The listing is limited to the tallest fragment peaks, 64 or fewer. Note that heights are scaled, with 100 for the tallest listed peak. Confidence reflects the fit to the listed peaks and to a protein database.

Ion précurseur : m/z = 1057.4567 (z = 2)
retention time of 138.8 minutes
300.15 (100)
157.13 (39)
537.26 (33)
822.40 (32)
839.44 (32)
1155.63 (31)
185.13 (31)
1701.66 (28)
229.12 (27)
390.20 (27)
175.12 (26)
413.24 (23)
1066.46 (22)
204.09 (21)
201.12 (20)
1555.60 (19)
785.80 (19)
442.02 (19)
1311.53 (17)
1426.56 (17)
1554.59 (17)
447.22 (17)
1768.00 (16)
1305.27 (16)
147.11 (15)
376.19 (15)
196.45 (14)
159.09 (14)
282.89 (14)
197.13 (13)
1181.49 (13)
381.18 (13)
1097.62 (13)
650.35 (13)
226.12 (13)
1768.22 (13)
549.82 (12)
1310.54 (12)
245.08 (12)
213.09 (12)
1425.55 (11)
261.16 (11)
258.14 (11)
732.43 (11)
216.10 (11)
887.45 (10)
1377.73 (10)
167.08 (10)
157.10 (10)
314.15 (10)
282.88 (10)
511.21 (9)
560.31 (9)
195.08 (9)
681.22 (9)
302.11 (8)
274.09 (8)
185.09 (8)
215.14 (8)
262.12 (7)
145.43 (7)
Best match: AIDLFEDEDEDGDIFNEK (prob. 99%)
Chemical formula: C91H132N20O38; Precursor error: -1.1 ppm; Explained intensity: 54%; Backbone bonds with an ion: 13 of 17; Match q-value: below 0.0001; Species: Sparus aurata; Precursor neutral mass: 2112.899 Da
Interpreted peaks:
147.11	y1 +K
390.20	y3 +NE
537.26	y4 +F
650.35	y5 +I
822.40	y7 +GD
1066.46	y9 +ED
1181.49	y10 +D
1310.54	y11 +E
1425.55	y12 +D
1554.59	y13 +E
1701.66	y14 +F
185.13	b2 +AI
300.15	b3 +D
413.24	b4 +L
560.31	b5 +F
258.14	y2-H2O
157.13	a2
201.12	internal ID-CO
229.12	internal ID
245.08	internal ED
261.16	internal LF
262.12	internal FN
376.19	internal DLF
1426.56	y12 M+1
1555.60	y13 M+1

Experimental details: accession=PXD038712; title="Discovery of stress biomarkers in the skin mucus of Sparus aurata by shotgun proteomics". Sample: Sparus aurata. Sample details: material: skin mucus; treatment: hypoxia. The sample was digested using trypsin. Mass spectrometer used: Q Exactive.